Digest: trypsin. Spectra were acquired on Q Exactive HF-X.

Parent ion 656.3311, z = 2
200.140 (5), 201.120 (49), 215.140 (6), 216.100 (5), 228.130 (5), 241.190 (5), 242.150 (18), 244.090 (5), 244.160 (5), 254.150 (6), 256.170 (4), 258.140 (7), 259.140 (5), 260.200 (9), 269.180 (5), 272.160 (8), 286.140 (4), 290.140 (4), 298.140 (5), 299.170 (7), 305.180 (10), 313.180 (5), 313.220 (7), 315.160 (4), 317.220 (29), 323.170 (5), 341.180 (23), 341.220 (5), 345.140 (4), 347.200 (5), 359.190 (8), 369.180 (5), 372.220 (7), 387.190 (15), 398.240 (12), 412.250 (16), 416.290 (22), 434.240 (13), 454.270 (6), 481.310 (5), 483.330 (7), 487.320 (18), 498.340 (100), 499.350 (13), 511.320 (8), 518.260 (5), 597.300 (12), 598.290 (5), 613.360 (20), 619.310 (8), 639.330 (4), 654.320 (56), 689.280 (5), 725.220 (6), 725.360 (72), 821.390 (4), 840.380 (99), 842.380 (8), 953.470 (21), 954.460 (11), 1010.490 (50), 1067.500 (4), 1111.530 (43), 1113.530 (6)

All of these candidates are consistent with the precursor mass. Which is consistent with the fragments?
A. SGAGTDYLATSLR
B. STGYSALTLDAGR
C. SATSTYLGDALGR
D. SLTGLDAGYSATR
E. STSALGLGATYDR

D; SLTGLDAGYSATR.

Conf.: very strong, 99%
Peak annotations: 840.38: y8 | 725.36: y7 | 654.32: y6 | 1010.49: y10 | 201.12: b2 | 1111.53: y11 | 341.18: b4-H2O | 953.47: y9 | 387.19: int(TGLD) | 434.24: y4 | 597.30: y5 | 272.16: int(LTG) | 359.19: b4 | 254.15: int(LTG-H2O) | 454.27: b5-H2O | 215.14: int(LT) | 259.14: y2-NH3 | 347.20: y3 | 286.14: int(GLD)